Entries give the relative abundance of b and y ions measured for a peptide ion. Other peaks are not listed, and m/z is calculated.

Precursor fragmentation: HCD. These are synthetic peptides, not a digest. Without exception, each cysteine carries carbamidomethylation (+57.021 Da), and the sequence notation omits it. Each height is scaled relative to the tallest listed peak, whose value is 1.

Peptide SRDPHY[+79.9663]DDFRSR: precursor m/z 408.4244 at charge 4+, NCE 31
175.119 ... 0.020 y1; 244.140 ... 0.060 b2; 262.151 ... 0.050 y2; 283.164 ... 1.000 y4^2+; 297.143 ... 0.020 b5^2+
340.677 ... 0.070 y5^2+; 359.167 ... 0.660 b3; 392.492 ... 0.140 y8^3+; 398.191 ... 0.040 y6^2+; 418.658 ... 0.020 b6^2+
424.843 ... 0.170 y9^3+; 456.220 ... 0.010 b4; 476.171 ... 0.040 b7^2+; 519.706 ... 0.190 y7^2+; 533.685 ... 0.050 b8^2+
565.320 ... 0.020 y4; 588.235 ... 0.200 y8^2+; 593.279 ... 0.010 b5; 680.347 ... 0.010 y5; 1038.404 ... 0.010 y7

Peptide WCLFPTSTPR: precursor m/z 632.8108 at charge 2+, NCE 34
175.119 ... 0.030 y1; 272.172 ... 0.060 y2; 329.680 ... 0.060 y6^2+; 347.117 ... 0.370 b2; 373.219 ... 0.020 y3
403.214 ... 0.010 y7^2+; 460.201 ... 0.110 b3; 460.251 ... 0.020 y4; 561.299 ... 0.050 y5; 658.352 ... 1.000 y6
805.420 ... 0.430 y7; 918.504 ... 0.520 y8; 1078.535 ... 0.200 y9

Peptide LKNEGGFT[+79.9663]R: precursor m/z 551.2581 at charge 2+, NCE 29
175.119 ... 0.200 y1; 242.186 ... 0.850 b2; 243.140 ... 0.030 b4^2+; 356.229 ... 0.250 b3; 485.272 ... 0.170 b4
494.716 ... 0.300 y8^2+; 560.223 ... 0.060 y4; 617.244 ... 0.320 y5; 746.287 ... 0.090 y6; 860.330 ... 1.000 y7

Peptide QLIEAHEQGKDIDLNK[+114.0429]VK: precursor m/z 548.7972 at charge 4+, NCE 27
147.113 ... 0.120 y1; 242.150 ... 0.070 b2; 244.663 ... 0.010 y3^2+; 246.181 ... 0.130 y2; 301.685 ... 0.020 y4^2+
358.227 ... 0.040 y5^2+; 411.211 ... 0.050 b7^2+; 415.740 ... 0.010 y6^2+; 472.282 ... 0.030 y7^2+; 475.241 ... 0.010 b8^2+
488.319 ... 0.190 y3; 529.796 ... 0.020 y8^2+; 546.625 ... 0.190 y13^3+; 570.304 ... 0.500 y14^3+; 602.362 ... 0.370 y4
613.318 ... 0.770 y15^3+; 622.354 ... 0.050 y10^2+; 651.013 ... 1.000 y16^3+; 686.383 ... 0.060 y11^2+; 688.708 ... 0.160 y17^3+
715.446 ... 0.200 y5; 750.904 ... 0.140 y12^2+; 819.434 ... 0.070 y13^2+; 830.473 ... 0.190 y6; 852.931 ... 0.060 b15^2+
854.952 ... 0.080 y14^2+; 919.474 ... 0.070 y15^2+; 943.557 ... 0.030 y7; 1058.584 ... 0.040 y8

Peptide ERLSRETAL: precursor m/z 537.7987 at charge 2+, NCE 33
132.102 ... 0.200 y1; 203.139 ... 0.160 y2; 286.151 ... 0.120 b2; 321.688 ... 0.130 b5^2+; 386.209 ... 0.130 b6^2+
399.235 ... 0.020 b3; 436.733 ... 0.110 b7^2+; 472.251 ... 0.280 b8^2+; 473.277 ... 1.000 y8^2+; 486.267 ... 0.030 b4
589.330 ... 0.040 y5; 676.362 ... 0.180 y6; 789.446 ... 0.350 y7

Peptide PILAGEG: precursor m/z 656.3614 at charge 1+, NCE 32
211.144 ... 1.000 b2; 262.103 ... 0.130 y3; 324.228 ... 0.650 b3; 333.140 ... 0.080 y4; 395.265 ... 0.270 b4
446.225 ... 0.170 y5; 559.309 ... 0.070 y6; 581.329 ... 0.140 b6

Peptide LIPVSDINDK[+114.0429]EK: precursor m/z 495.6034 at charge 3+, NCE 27
147.113 ... 0.020 y1; 227.175 ... 0.170 b2; 276.155 ... 0.030 y2; 374.185 ... 0.010 y5^2+; 430.727 ... 0.010 y6^2+
518.293 ... 0.060 y3; 531.757 ... 0.030 y8^2+; 581.291 ... 0.020 y9^2+; 629.817 ... 1.000 y10^2+; 633.320 ... 0.080 y4
747.363 ... 0.120 y5; 860.447 ... 0.040 y6; 975.474 ... 0.050 y7; 1062.506 ... 0.350 y8; 1161.575 ... 0.050 y9

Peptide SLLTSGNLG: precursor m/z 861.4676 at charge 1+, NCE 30
201.123 ... 1.000 b2; 314.207 ... 1.000 b3; 415.255 ... 0.588 b4; 447.220 ... 0.129 y5; 502.287 ... 0.165 b5
548.267 ... 0.306 y6; 661.352 ... 0.165 y7; 673.352 ... 0.506 b7; 786.436 ... 0.906 b8

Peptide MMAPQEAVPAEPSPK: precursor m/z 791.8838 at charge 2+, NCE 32
147.113 ... 0.040 y1; 244.166 ... 0.160 y2; 263.088 ... 0.240 b2; 331.198 ... 0.020 y3; 334.125 ... 0.090 b3
428.250 ... 0.350 y4; 557.293 ... 0.020 y5; 625.325 ... 0.370 y12^2+; 660.843 ... 0.070 y13^2+; 725.383 ... 1.000 y7
824.451 ... 0.210 y8; 895.488 ... 0.240 y9; 1024.531 ... 0.310 y10; 1152.589 ... 0.070 y11; 1249.642 ... 0.180 y12
1320.679 ... 0.040 y13

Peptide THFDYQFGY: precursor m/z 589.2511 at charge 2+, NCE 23
182.081 ... 0.580 y1; 239.103 ... 0.850 y2; 386.171 ... 0.450 y3; 396.669 ... 0.160 b6^2+; 470.203 ... 0.130 b7^2+
498.714 ... 0.170 b8^2+; 501.209 ... 0.070 b4; 514.230 ... 0.030 y4; 664.273 ... 0.150 b5; 792.320 ... 1.000 y6
939.388 ... 0.740 y7; 996.421 ... 0.490 b8